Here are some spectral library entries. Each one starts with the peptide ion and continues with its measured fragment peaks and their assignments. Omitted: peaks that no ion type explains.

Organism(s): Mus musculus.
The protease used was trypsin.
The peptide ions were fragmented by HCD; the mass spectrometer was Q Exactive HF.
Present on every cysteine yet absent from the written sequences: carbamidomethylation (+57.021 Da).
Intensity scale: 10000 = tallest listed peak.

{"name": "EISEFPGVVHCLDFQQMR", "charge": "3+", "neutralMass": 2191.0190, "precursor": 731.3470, "peaks": [[155.081, 1252, "internal PG"], [175.118, 870, "y1"], [189.087, 1071, "internal SE-CO"], [199.071, 3203, "internal SE-H2O"], [215.139, 10000, "a2"], [217.082, 4700, "internal SE"], [225.123, 1292, "b2-H2O"], [237.134, 786, "internal VH"], [243.134, 1293, "b2"], [254.150, 2712, "internal PGV"], [312.155, 2206, "b3-H2O"], [353.218, 1183, "internal PGVV"], [364.150, 834, "internal SEF"], [441.198, 974, "b4-H2O"], [490.278, 1215, "internal PGVVH"], [617.776, 2869, "y9^2+"], [667.310, 730, "y10^2+"], [709.344, 3457, "y5"], [745.356, 1305, "y12^2+"], [793.881, 9077, "y13^2+"], [824.372, 1921, "y6"], [867.417, 2471, "y14^2+"], [937.454, 2300, "y7"], [975.460, 2360, "y16^2+"], [1097.484, 5381, "y8"], [1234.544, 5464, "y9"], [1333.614, 2500, "y10"], [1489.700, 795, "y12"], [1586.766, 820, "y13"]]}
Probability correct: 0.99

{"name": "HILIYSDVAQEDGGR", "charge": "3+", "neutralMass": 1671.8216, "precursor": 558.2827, "peaks": [[136.076, 6197, "Y immonium"], [175.119, 3588, "y1"], [251.150, 2759, "b2"], [289.161, 6227, "y3"], [364.237, 2134, "b3"], [404.188, 4625, "y4"], [477.320, 5312, "b4"], [533.231, 5477, "y5"], [644.265, 3838, "y6-NH3"], [661.286, 5090, "y6"], [732.325, 6622, "y7"], [842.441, 10000, "b7"]]}
Probability correct: 0.99

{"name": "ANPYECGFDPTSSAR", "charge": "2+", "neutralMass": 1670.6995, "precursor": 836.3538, "peaks": [[136.075, 564, "Y immonium"], [169.061, 583, "b2-NH3"], [175.119, 1041, "y1"], [186.087, 1422, "b2"], [233.128, 3499, "internal PY-CO"], [261.123, 2510, "internal PY"], [283.140, 759, "b3"], [390.165, 2966, "internal PYE"], [550.199, 688, "internal PYEC"], [558.222, 602, "b5-NH3"], [618.320, 10000, "y6"], [733.346, 2477, "y7"], [743.817, 4478, "y13^2+"], [880.414, 1058, "y8"], [937.438, 4077, "y9"], [1080.441, 667, "y10-NH3"], [1097.467, 5210, "y10"], [1208.498, 909, "y11-H2O"], [1226.509, 4368, "y11"], [1389.580, 1225, "y12"], [1486.619, 925, "y13"]]}
Probability correct: 0.99

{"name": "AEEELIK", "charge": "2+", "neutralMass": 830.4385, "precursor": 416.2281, "peaks": [[84.045, 605, "E-H2O immonium"], [84.081, 1204, "K-NH3 immonium"], [86.097, 10000, "L/I immonium"], [102.055, 2367, "E immonium"], [129.102, 1746, "y1-H2O"], [130.086, 1113, "y1-NH3"], [147.113, 2537, "y1"], [173.092, 6240, "a2"], [201.087, 2988, "b2"], [259.091, 1138, "internal EE"], [260.196, 1759, "y2"], [372.176, 1656, "internal EEL"], [373.280, 710, "y3"], [502.324, 812, "y4"], [613.351, 564, "y5-H2O"], [631.366, 2023, "y5"]]}
Probability correct: 0.99